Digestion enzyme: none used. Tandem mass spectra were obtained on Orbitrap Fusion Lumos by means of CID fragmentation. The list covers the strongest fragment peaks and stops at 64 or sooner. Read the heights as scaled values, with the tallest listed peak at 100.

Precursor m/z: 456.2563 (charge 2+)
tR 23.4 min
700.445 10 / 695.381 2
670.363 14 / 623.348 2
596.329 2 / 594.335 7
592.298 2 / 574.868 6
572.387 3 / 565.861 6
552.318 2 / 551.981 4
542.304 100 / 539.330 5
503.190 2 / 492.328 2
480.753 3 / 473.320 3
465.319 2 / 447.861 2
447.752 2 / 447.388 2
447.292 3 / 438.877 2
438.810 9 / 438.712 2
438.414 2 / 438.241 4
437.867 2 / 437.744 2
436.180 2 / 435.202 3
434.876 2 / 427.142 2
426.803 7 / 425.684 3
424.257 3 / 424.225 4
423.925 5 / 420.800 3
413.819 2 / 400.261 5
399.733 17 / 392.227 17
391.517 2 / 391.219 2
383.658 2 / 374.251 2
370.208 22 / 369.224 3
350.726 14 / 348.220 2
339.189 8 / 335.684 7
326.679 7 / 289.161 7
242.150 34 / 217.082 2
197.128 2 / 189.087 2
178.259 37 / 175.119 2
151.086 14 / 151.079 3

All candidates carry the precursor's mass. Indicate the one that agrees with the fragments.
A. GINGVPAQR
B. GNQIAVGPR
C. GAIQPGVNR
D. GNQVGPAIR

Choice C (GAIQPGVNR).

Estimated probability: 99%
Identified fragments:
542.304: y5
242.150: b3
370.208: b4
392.227: y7^2
670.363: y6
335.684: y6^2
289.161: y2
175.119: y1
623.348: b7